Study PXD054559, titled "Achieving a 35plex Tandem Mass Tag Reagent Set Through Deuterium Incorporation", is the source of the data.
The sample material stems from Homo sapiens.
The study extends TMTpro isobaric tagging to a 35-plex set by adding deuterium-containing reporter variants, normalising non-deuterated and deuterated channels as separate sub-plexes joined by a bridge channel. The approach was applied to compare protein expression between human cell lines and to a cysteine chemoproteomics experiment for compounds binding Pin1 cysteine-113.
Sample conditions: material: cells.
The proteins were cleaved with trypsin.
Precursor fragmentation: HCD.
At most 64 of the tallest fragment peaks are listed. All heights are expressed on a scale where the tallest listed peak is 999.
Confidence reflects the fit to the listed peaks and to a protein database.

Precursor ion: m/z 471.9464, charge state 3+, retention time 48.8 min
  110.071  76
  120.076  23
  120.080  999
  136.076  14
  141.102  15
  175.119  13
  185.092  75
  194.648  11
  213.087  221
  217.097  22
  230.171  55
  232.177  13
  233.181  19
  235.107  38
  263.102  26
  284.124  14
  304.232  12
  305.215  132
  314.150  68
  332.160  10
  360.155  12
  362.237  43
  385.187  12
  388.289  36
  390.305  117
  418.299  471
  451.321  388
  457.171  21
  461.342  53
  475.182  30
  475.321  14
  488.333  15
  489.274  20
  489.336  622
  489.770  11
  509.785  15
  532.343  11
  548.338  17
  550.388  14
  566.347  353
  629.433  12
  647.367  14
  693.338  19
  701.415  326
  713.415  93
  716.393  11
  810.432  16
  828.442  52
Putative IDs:
* (+304.21)-LAPDFDK(+304.21), probability 99%
Molecular formula: C53[13C]14H106N10[15N]4O18
Calculated mass: 1412.8161 Da
Mass error: +0.9 ppm
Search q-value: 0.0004
Protein's organism: Homo sapiens
Order not fixed by the main ion series: none
Assigned peaks:
120.080  Imm-F
185.092  PD-CO internal
213.087  PD internal
235.107  DF-CO internal
263.102  DF internal
284.124  APD internal
305.215  tag ion
360.155  PDF internal
390.305  a1
418.299  b1
451.321  y1
461.342  a2
475.182  PDFD internal
489.336  b2
489.770  y6-H2O(2+)
548.338  y2-H2O
566.347  y2
701.415  b4
713.415  y3
810.432  y4-H2O
828.442  y4